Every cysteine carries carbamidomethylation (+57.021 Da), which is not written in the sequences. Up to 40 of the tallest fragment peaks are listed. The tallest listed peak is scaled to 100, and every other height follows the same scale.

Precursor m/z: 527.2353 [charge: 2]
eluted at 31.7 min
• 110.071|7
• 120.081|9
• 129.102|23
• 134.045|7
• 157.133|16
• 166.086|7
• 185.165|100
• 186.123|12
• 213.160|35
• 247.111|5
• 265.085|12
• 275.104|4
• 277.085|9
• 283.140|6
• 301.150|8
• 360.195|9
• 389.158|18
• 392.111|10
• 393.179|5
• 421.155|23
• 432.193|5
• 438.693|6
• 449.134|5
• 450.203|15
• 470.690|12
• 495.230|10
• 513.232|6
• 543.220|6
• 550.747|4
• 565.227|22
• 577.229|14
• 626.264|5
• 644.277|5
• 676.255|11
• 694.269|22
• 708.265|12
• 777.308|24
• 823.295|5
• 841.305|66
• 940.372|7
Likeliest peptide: LVM(+15.99)EDGKMD (very high)
Chemical formula: C42H72N10O17S2 | Theoretical neutral mass: 1052.4518 Da | Precursor error: +4.0 ppm | Bond coverage: 8 of 8 | Protein match: Glutamine--tRNA ligase (QARS1, P47897) | Location: 406-414 | Order not fixed by the main ion series: none
Peaks accounted for: 134.045 -> y1, 185.165 -> a2, 186.123 -> int(GK), 213.160 -> b2, 247.111 -> int(VM(+15.99)), 265.085 -> y2, 277.085 -> int(M(+15.99)E), 301.150 -> int(DGK), 360.195 -> b3, 389.158 -> y7-CH4SO++, 392.111 -> int(M(+15.99)ED), 393.179 -> y3, 421.155 -> y7++, 432.193 -> y4-H2O, 438.693 -> y8-CH4SO++, 449.134 -> int(M(+15.99)EDG), 450.203 -> y4, 470.690 -> y8++, 495.230 -> prec-CH4SO++, 565.227 -> y5, 676.255 -> y6-H2O, 694.269 -> y6, 777.308 -> y7-CH4SO, 823.295 -> y7-H2O, 841.305 -> y7, 940.372 -> y8

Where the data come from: Taxon: Homo sapiens. Frag. method: HCD.